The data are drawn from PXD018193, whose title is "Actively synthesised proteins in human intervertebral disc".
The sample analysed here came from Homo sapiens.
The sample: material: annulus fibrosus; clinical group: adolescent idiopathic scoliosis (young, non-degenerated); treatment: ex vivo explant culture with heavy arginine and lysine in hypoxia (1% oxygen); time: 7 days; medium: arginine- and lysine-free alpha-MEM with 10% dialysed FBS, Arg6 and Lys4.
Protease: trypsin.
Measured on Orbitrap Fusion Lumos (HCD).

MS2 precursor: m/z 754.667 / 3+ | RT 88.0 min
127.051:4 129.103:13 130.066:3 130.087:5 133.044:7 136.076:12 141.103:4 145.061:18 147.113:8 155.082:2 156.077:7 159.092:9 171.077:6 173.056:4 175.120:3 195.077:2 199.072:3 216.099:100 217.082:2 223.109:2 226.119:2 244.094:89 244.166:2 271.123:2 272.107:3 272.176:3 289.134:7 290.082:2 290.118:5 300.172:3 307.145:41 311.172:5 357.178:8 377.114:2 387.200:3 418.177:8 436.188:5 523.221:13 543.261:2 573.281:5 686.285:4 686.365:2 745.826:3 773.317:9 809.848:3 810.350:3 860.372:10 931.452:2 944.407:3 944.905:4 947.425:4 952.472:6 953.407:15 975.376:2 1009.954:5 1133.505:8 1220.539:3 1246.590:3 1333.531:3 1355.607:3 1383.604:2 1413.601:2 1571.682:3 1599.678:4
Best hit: (+57.02)-DAIWTERPFNSDSYSEC(+57.02)K
Chance of being right: 90%
Other possibilities: none
Formula: C97H140N26O35S; Calculated monoisotopic mass: 2260.9695 Da; Share of listed intensity explained: 82%; Cleavages seen: 13 of 17; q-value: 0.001; From protein: Target of Nesh-SH3 (ABI3BP, Q7Z7G0); Location: 939-956; Measured neutral mass: 2260.979 Da; Residues whose order the peaks leave open: E6-R7, P8-N10, S11-D12
Identified fragments:
129.103,y1-H2O
130.087,y1-NH3
133.044,Imm-C(cam)
136.076,Imm-Y
145.061,a1
147.113,y1
159.092,Imm-W
173.056,b1
199.072,internal-SE-H2O
216.099,a2
217.082,internal-SE
244.094,b2
272.176,internal-IW-CO
289.134,y2-H2O
290.082,internal-EC(+57.02)
290.118,y2-NH3
300.172,internal-IW
307.145,y2
357.178,b3
377.114,internal-SEC(+57.02)
387.200,internal-TER
418.177,y3-H2O
436.188,y3
523.221,y4
543.261,b4
573.281,internal-WTER
686.285,y5
773.317,y6
809.848,y13++
810.350,y13++ 13C
860.372,y14++
944.407,y15-H2O++
944.905,y15-NH3++
953.407,y15++
975.376,y8
1009.954,y16++
1333.531,y11